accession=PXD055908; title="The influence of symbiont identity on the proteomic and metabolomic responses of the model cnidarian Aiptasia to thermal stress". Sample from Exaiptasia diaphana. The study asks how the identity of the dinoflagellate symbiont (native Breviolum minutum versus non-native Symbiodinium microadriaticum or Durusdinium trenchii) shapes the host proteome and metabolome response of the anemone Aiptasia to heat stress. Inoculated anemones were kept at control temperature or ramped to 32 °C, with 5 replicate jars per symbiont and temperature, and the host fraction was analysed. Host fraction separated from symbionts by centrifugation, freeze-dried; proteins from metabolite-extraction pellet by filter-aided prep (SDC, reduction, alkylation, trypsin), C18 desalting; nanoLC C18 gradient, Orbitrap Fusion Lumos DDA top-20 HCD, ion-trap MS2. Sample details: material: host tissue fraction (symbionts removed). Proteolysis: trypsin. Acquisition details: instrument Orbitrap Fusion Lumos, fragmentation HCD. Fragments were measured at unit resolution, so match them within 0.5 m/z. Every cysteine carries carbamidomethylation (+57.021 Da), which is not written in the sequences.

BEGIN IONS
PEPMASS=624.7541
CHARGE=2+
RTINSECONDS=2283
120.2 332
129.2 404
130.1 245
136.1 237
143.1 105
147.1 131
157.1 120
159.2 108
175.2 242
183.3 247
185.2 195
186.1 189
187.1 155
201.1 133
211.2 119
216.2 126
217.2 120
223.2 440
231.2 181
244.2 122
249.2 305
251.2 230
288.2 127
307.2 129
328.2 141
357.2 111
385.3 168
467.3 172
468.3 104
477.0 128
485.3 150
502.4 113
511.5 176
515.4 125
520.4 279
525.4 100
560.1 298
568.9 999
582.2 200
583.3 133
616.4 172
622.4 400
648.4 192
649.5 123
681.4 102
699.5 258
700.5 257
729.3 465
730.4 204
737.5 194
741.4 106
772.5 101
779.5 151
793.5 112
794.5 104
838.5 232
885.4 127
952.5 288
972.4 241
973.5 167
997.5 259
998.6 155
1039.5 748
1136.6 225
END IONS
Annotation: 147.1 y1, 307.2 y2, 467.3 y3, 582.2 y4, 729.3 y5, 885.4 y7, 972.4 y8, 520.4 b5, 129.2 y1-H2O, 502.4 b5-H2O, 249.2 a2, 120.2 imm. F, 730.4 y5 isotope, 973.5 y8 isotope
Peptide matches:
  EFSGVFDCCK | 99%
Elemental formula: C53H77N13O18S2 | Mass error: -1.2 ppm | Explained intensity: 24% | Observed mass: 1247.494 Da